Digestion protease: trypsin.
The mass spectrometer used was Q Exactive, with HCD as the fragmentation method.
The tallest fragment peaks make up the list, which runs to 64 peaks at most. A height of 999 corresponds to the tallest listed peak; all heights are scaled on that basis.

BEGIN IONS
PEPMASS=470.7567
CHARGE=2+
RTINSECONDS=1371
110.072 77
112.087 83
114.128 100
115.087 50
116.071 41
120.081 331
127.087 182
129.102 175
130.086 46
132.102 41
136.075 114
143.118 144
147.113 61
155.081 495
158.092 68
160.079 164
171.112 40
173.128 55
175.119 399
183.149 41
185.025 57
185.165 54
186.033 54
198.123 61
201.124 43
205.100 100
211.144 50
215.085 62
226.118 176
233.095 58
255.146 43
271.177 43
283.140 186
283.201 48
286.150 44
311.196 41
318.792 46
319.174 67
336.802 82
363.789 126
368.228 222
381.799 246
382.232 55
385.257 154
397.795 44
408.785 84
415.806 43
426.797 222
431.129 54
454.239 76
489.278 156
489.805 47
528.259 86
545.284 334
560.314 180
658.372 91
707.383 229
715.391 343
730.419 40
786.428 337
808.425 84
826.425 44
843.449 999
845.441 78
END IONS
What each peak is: 175.119 = y1, 385.257 = y3, 545.284 = y4, 658.372 = y5, 715.391 = y6, 786.428 = y7, 843.449 = y8, 155.081 = b2, 226.118 = b3, 283.140 = b4, 158.092 = y1-NH3, 271.177 = y2-NH3, 368.228 = y3-NH3, 528.259 = y4-NH3, 826.425 = y8-NH3, 127.087 = a2, 198.123 = a3, 255.146 = a4, 143.118 = int GI-CO, 171.112 = int GI, 183.149 = int PL-CO, 211.144 = int PL, 112.087 = immonium R-NH3
Call: PGAGIC[+57.0215]PLR 99%
Precursor mass error: +3.0 ppm
Bond coverage: 7 of 8
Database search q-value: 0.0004
Order taken from the database: P7-L8